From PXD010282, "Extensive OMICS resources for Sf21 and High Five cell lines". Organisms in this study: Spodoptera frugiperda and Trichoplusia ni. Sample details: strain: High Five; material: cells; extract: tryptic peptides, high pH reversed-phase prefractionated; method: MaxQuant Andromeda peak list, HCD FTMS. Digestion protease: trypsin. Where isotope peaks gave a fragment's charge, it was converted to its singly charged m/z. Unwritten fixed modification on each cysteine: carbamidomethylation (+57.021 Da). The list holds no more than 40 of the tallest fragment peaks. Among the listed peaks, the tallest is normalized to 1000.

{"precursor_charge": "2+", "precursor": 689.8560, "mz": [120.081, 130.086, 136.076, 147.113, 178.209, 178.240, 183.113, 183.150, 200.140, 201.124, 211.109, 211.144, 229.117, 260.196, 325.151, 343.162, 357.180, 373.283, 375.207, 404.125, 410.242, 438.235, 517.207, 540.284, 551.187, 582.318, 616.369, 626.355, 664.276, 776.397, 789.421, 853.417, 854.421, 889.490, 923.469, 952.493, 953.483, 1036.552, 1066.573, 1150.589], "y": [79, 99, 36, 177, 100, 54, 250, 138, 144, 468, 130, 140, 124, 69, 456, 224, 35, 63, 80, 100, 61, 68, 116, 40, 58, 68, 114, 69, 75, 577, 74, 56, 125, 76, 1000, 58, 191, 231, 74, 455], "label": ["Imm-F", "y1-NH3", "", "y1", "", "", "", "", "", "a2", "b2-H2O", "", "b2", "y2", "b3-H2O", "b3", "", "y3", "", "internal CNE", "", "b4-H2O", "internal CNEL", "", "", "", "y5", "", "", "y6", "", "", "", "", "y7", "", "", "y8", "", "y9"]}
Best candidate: EVNLFCNELIK
Reliability: confident, 99%
Alternative assignments: none close
Modified residues: only the fixed ones | Theoretical neutral mass: 1377.6962 Da | Precursor error: +0.9 ppm | Bond coverage: 8 of 10 | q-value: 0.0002 | From protein: Elongator complex protein 6 (LOC113492158, A0A7E5VAJ1) | Position in protein: 139-149 | Organism: Trichoplusia ni | Precursor neutral mass: 1377.697 Da | Order taken from the database: E1-V2, N7-E8